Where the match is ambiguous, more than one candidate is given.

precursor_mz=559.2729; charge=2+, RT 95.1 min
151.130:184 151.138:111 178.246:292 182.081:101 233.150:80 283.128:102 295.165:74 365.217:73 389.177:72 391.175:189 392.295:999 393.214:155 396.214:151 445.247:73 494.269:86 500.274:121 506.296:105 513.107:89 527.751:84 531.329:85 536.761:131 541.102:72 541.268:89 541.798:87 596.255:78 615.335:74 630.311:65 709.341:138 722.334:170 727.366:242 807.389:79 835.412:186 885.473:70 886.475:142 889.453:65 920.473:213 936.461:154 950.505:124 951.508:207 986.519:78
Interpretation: FGWPSFITY (99%)
Calculated mass: 1116.5280 Da
Precursor mass error: +2.9 ppm
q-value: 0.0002
Protein: Nuclear pore membrane glycoprotein 210 (NUP210, Q8TEM1)
Protein positions: 1739-1747
Neutral mass: 1116.531 Da
Residues the ladder does not order: F1-W3, S5-F6
Explained peaks:
151.130 184 unassigned
151.138 111 unassigned
178.246 292 unassigned
182.081 101 y1
233.150 80 unassigned
283.128 102 y2
295.165 74 unassigned
365.217 73 unassigned
389.177 72 unassigned
391.175 189 b3
392.295 999 unassigned
393.214 155 unassigned
396.214 151 y3
445.247 73 internal PSFI
494.269 86 unassigned
500.274 121 unassigned
506.296 105 unassigned
513.107 89 unassigned
527.751 84 unassigned
531.329 85 unassigned
536.761 131 unassigned
541.102 72 unassigned
541.268 89 unassigned
541.798 87 unassigned
596.255 78 unassigned
615.335 74 unassigned
630.311 65 y5
709.341 138 unassigned
722.334 170 b6
727.366 242 y6
807.389 79 unassigned
835.412 186 b7
885.473 70 unassigned
886.475 142 unassigned
889.453 65 unassigned
920.473 213 unassigned
936.461 154 b8
950.505 124 unassigned
951.508 207 unassigned
986.519 78 unassigned

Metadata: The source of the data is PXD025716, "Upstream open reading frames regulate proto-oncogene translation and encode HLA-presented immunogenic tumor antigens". Source species: Homo sapiens. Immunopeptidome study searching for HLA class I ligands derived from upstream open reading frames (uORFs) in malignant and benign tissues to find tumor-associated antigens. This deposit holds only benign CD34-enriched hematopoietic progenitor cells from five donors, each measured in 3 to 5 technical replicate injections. Sample details: material: CD34-enriched hematopoietic progenitor cells from mobilized blood; clinical group: benign (no hematological malignancy); extract: HLA class I peptides (W6/32 immunoaffinity); method: nano-LC-MS/MS, Orbitrap Fusion Lumos, CID, positive. Digestion protocol: none (no protease). MS/MS fragmentation: CID.